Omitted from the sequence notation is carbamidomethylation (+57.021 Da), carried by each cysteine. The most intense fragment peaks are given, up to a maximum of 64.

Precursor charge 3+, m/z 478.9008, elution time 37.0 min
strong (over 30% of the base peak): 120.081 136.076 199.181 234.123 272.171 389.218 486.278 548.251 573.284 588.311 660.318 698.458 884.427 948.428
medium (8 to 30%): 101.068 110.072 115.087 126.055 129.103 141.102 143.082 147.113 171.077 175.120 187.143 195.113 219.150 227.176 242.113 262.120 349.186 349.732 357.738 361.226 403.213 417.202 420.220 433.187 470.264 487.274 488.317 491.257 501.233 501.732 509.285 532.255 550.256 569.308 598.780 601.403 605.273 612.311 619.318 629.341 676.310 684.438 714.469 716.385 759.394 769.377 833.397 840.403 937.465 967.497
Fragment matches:
ion	m/z
y1 +R	175.120
y2 +P	272.171
y3 +M	403.213
y4 +E	532.255
y5 +Q	660.318
y8(2+) +PPM[+15.9949]	501.233
b2 +AA	143.082
y7-CH4SO	840.403
y8-CH4SO	937.465
a2	115.087
Proposed sequence: AAPPPPPM[+15.9949]QEMPR, 0.85
PTMs: oxidation on M8; Elemental formula: C62H99N17O18S2; Precursor mass error: +0.7 ppm; Matched intensity: 16%; Bonds covered: 7 of 12; Protein match: SH3 domain-containing protein (SMACR_07376, A0A8S8ZRZ9); Location: 832-844; Order not shown by the fragments: P6-M8
Probably co-isolated: TSAPLLISR, charge 2, m/z 479.29; its peaks: b5 470.264, y4 488.317, y5 601.403, y6 698.458

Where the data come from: Origin (species): Sordaria macrospora. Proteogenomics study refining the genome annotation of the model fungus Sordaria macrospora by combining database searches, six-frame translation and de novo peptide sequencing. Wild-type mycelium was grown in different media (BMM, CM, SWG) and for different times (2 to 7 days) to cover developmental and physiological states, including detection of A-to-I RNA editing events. Sample conditions: strain: R19027 (wild type); genotype: wild type; genome: PRJNA391581; material: mycelium; time: 7 days; medium: BMM liquid medium; method: trypsin digestion, pH 8. The protease used was trypsin.